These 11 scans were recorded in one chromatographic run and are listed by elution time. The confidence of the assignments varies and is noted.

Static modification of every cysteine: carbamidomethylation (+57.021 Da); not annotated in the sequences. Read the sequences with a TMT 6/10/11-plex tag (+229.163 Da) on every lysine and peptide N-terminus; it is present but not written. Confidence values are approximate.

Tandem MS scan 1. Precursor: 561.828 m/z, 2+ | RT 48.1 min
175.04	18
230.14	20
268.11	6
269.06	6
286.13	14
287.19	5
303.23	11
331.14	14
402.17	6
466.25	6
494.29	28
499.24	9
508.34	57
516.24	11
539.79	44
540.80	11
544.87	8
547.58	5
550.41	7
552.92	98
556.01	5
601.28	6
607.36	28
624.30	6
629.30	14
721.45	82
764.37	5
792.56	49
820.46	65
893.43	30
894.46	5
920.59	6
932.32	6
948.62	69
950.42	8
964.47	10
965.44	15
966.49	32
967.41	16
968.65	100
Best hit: TYLNVQR [99%]
Fragment matches:
- 552.92: precursor-H2O^2
- 721.45: b4
- 948.62: b6
- 820.46: b5
- 792.56: y6
- 494.29: b2
- 607.36: b3
- 175.04: y1
- 629.30: y5
- 286.13: y2-NH3
- 331.14: b1
- 516.24: y4
- 303.23: y2 or a1
- 499.24: y4-NH3
- 402.17: y3
- 466.25: a2
- 920.59: a6

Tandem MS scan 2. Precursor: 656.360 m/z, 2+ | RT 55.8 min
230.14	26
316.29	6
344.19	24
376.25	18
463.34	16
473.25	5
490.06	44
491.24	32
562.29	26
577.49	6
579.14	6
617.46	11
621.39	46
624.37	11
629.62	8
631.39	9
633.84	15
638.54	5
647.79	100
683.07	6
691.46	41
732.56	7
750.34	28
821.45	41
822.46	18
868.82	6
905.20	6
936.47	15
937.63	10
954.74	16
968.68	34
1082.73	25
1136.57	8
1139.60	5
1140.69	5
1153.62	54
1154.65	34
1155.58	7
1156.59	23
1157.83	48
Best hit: NFAEMNK [99%]
Fragment matches:
- 647.79: precursor-H2O^2
- 621.39: y3
- 691.46: b4
- 821.45: y5
- 968.68: y6
- 750.34: y4
- 562.29: b3
- 344.19: b1
- 376.25: y1
- 463.34: a2
- 936.47: b6
- 937.63: b6 isotope
- 316.29: a1

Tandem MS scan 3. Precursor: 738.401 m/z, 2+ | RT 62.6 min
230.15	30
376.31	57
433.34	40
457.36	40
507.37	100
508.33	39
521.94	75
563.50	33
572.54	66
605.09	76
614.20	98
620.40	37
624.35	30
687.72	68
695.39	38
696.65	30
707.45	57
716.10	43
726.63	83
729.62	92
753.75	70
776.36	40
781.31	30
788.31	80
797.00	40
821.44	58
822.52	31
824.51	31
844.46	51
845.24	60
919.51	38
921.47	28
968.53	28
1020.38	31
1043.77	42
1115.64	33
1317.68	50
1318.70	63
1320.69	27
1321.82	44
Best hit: MYQEATFK [85%]
Fragment matches:
- 729.62: precursor-H2O^2
- 376.31: y1
- 695.39: y4
- 1115.64: y7
- 824.51: y5
- 781.31: b4
- 624.35: y3 or a3

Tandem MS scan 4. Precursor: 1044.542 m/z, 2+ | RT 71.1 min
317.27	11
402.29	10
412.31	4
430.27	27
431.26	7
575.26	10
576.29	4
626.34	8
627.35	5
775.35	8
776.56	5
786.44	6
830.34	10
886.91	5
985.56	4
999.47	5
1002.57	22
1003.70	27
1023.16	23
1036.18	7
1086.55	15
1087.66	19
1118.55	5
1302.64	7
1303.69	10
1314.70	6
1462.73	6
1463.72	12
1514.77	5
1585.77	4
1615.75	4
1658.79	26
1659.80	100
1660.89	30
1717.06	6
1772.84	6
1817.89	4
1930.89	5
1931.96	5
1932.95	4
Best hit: SIPVCGQDQVTVAMTPR [90%]
Fragment matches:
- 430.27: b2
- 1658.79: y15
- 1002.57: y9
- 1086.55: b8
- 317.27: b1
- 402.29: a2
- 575.26: y5
- 830.34: y15^2
- 775.35: y7
- 626.34: b4
- 431.26: b2 isotope
- 1302.64: y12
- 786.44: b5
- 1462.73: y13
- 886.91: y16^2
- 985.56: y9-NH3
- 412.31: b2-H2O
- 576.29: y5 isotope

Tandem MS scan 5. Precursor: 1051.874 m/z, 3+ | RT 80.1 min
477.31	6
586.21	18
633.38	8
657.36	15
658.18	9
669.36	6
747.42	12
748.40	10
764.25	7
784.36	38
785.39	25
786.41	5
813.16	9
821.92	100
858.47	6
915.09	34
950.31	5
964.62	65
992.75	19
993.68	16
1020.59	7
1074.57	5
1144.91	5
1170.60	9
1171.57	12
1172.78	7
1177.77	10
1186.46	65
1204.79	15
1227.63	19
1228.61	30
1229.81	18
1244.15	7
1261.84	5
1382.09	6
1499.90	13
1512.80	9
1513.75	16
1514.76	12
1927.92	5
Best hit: YFEN(+0.98)GKDVNDWVGPPNDNGVTK [80%] / YFENGKDVNDWVGPPNDN(+0.98)GVTK [5%]
The doubt is over which residue is modified.
Fragment matches (best match):
- 784.36: b4
- 785.39: b4 isotope
- 1227.63: y10
- 992.75: b13^2
- 586.21: y9^2
- 657.36: b7^2
- 747.42: y5
- 1512.80: y12
- 1170.60: y9
- 633.38: y4
- 477.31: y2
- 669.36: b3

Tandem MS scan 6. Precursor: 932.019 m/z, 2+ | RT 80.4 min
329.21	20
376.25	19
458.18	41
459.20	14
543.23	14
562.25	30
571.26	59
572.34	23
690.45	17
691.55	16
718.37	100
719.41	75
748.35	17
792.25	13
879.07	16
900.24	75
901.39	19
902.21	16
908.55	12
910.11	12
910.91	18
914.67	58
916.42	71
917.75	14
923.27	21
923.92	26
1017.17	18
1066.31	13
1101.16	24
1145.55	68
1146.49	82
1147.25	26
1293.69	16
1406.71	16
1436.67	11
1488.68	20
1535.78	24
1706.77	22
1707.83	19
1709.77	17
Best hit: VELFPN(+0.98)GQSVGEK [80%] / VELFPNGQ(+0.98)SVGEK [10%]
The doubt is over which residue is modified.
Fragment matches (best match):
- 718.37: b4
- 916.42: y7-NH3
- 1145.55: y9
- 571.26: b3
- 458.18: b2
- 562.25: y3
- 923.92: precursor-NH3^2
- 572.34: b3 isotope
- 923.27: precursor-H2O^2
- 329.21: b1
- 376.25: y1
- 690.45: a4
- 748.35: y5
- 459.20: b2 isotope
- 543.23: a3

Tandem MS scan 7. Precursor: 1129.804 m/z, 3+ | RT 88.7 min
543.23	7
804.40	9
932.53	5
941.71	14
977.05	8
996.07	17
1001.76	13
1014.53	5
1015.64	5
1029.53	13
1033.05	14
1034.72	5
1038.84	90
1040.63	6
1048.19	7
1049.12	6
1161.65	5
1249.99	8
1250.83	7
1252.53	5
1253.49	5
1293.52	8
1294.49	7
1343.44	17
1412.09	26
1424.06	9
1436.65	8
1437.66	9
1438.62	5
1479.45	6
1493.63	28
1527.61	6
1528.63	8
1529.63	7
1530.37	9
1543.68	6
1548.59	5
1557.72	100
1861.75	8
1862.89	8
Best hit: TPDTCPLFCDFYNPHGGCEWHYQPC [90%]
Fragment matches:
- 804.40: b5
- 1293.52: y10
- 1249.99: b19^2
- 1436.65: b10
- 543.23: b3
- 1294.49: y10 isotope
- 1048.19: b15^2
- 1527.61: y12
- 1161.65: b8
- 1014.53: b7

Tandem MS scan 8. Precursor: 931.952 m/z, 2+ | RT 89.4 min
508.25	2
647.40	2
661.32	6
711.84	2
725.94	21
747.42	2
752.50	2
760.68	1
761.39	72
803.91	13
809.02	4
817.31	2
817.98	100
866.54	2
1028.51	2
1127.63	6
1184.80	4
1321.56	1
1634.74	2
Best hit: GDTFSCMVGHEALPL [99%]
Fragment matches:
- 817.98: b13^2
- 761.39: b12^2
- 725.94: b11^2
- 1127.63: b8
- 809.02: b13-H2O^2
- 1184.80: b9
- 866.54: b14^2
- 817.31: y8-H2O
- 1634.74: b13
- 1028.51: b7
- 1321.56: b10

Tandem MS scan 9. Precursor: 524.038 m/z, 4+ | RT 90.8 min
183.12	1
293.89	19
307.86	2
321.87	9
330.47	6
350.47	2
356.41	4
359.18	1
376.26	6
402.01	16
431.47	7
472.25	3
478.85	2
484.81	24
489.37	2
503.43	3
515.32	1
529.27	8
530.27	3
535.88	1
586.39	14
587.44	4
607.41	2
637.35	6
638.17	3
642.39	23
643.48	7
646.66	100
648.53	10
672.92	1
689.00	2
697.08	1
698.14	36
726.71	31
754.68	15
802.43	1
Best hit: ELGICPDDAAVIPIK and an aluminium ion in place of three protons (+23.958 Da), position not fixed by the fragments [90%]
Fragment matches:
- 646.66: y10^2
- 698.14: b11^2
- 726.71: y11^2
- 642.39: b4
- 293.89: y3^2
- 402.01: b5^2
- 754.68: b12^2
- 586.39: y3
- 648.53: b10^2
- 321.87: b4^2
- 529.27: b3
- 643.48: b4 isotope
- 637.35: y10-H2O^2
- 376.26: y1
- 587.44: y3 isotope
- 530.27: b3 isotope
- 472.25: b2
- 489.37: y2
- 802.43: b5

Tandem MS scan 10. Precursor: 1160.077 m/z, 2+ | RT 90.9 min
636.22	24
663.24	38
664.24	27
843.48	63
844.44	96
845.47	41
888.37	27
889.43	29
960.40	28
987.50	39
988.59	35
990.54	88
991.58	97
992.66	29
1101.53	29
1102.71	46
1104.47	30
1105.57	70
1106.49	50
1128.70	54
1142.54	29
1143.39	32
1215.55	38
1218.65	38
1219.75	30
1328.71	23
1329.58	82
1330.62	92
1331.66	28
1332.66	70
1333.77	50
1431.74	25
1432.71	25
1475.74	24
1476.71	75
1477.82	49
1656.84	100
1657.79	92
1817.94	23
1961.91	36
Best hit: EGSCPQVNIN(+0.98)FPQLGLCR [75%] / EGSCPQVN(+0.98)INFPQLGLCR [5%]
The doubt is over which residue is modified.
Fragment matches (best match):
- 1656.84: y14
- 1657.79: y14 isotope
- 990.54: y8
- 1329.58: b10
- 1476.71: b11
- 1105.57: y9
- 1332.66: y11
- 843.48: y7
- 1333.77: y11 isotope
- 1106.49: y9 isotope
- 1477.82: b11 isotope
- 987.50: b7
- 663.24: b4
- 1218.65: y10
- 1219.75: y10 isotope
- 1101.53: b8
- 888.37: b6
- 1432.71: y12 isotope
- 1431.74: y12

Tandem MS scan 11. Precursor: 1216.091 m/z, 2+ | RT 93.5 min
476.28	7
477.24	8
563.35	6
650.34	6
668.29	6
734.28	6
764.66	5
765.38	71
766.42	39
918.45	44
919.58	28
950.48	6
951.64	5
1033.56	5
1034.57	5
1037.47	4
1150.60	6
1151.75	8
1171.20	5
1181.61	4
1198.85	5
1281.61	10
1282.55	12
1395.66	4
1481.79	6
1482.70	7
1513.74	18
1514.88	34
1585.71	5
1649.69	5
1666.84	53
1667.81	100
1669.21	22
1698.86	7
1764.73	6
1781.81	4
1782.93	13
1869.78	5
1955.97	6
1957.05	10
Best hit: VFSSN(+0.98)GQSITFDAIQEACAR [99%]
Fragment matches:
- 765.38: b5
- 1666.84: y15
- 918.45: y8
- 766.42: b5 isotope
- 919.58: y8 isotope
- 1513.74: b12
- 1281.61: y11
- 477.24: y4
- 476.28: b2
- 563.35: b3
- 650.34: b4
- 1764.73: y16-NH3
- 1955.97: y18
- 950.48: b7
- 1150.60: b9
- 1481.79: y13
- 734.28: y6
- 1649.69: y15-NH3
- 1033.56: y9
- 1781.81: y16
- 1037.47: b8

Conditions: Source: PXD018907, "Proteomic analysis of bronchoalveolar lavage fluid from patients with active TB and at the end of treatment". Species: Homo sapiens. Conditions of this sample: material: bronchoalveolar lavage fluid supernatant; mixed groups: active TB pretreatment and end of treatment in one TMT set; extract: albumin and IgG depleted, C18 StageTip fractionated peptides; fraction: fraction 5. Digestion: trypsin. Spectra were acquired by CID fragmentation; the instrument was Orbitrap Fusion Lumos. Expect fragment mass errors of up to 0.5 m/z.